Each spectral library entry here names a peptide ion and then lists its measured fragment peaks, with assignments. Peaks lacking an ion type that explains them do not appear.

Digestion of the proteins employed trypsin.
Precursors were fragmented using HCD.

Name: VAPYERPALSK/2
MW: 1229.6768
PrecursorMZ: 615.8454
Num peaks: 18
112.087 43 immonium R-NH3
129.103 457 y1-H2O
130.087 229 y1-NH3
136.076 117 immonium Y
143.119 364 a2
147.113 365 y1
171.114 196 b2
216.136 62 y2-H2O
234.146 204 y2
521.790 60 y9-H2O^2+
522.286 79 y9-NH3^2+
530.795 999 y9^2+
546.269 56 internal PYER
566.314 192 y10^2+
671.424 56 y6
800.464 195 y7
963.530 259 y8
1060.583 547 y9
Certainty: 0.99